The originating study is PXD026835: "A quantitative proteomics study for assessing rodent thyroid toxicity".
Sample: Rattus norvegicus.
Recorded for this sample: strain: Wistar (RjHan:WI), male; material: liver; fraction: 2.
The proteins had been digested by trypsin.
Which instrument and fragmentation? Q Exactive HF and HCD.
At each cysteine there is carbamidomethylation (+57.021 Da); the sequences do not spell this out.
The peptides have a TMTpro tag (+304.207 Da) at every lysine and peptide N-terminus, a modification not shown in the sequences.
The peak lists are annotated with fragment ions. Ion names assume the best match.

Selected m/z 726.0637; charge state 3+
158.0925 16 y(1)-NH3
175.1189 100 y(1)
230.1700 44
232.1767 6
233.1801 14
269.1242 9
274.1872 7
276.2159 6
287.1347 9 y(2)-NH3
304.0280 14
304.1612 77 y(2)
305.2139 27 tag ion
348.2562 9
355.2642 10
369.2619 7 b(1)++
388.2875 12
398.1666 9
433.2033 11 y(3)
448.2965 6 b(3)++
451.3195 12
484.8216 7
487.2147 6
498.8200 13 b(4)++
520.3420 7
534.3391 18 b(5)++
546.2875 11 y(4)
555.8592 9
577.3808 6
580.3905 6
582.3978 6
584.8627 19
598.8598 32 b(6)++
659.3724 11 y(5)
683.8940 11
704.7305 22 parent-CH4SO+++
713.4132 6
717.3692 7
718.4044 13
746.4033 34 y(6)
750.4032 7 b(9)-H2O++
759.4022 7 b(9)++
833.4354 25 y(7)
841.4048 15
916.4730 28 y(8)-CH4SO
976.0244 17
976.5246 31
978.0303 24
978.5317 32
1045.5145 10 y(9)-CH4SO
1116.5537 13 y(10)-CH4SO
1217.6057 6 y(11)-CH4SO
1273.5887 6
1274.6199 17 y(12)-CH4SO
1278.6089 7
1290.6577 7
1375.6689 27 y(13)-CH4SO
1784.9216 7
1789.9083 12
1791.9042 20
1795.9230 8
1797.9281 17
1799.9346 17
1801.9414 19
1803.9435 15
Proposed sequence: KTGTAEM(+15.99)SSILEER [99%]
Modified residues: oxidation on M7
Calculated mass: 2175.1702 Da
Bond coverage: 12 of 13
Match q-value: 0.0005
Observed mass: 2175.169 Da
Peptide ends: one end was not made by the enzyme
Order taken from the database: T2-G3